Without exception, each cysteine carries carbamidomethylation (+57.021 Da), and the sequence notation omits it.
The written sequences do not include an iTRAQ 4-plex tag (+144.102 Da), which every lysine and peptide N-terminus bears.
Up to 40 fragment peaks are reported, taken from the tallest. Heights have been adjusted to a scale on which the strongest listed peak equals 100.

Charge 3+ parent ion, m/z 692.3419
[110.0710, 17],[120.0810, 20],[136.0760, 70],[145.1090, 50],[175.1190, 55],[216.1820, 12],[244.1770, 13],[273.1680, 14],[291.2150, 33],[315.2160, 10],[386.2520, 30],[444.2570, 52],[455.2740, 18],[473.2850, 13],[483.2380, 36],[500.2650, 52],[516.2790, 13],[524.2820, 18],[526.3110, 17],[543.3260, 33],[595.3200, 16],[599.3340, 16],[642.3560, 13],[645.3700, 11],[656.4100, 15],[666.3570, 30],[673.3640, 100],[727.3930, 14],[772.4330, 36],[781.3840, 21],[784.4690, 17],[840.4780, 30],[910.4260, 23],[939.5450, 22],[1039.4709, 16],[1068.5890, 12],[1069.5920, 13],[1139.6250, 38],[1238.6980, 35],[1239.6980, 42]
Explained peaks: y(1) 175.1190; y(4) 524.2820; y(5) 595.3200; y(6) 666.3570; y(7) 781.3840; y(8) 910.4260; y(9) 1039.4709; b(2) 273.1680; b(3) 386.2520; b(4) 473.2850; b(6) 673.3640; b(7) 772.4330; b(4)-H2O 455.2740; b(5)-H2O 526.3110; a(6) 645.3700; imm(Y) 136.0760; intact tag 145.1090
Match: GAISAEVYTEEDAASYVR (0.99)
Monoisotopic mass: 2073.9977 Da; Mass error: +3.0 ppm; Backbone bonds with an ion: 12 of 17; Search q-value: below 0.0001; Protein: cAMP-dependent protein kinase type I-alpha regulatory subunit (Prkar1a, Q9DBC7); Organism: Mus musculus; Order not fixed by the main ion series: G1-A2, A5-E6, Y8-T9, S15-V17

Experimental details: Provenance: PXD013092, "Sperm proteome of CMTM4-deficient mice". The sample was taken from Mus musculus. Protease used: trypsin. Which instrument? Q Exactive.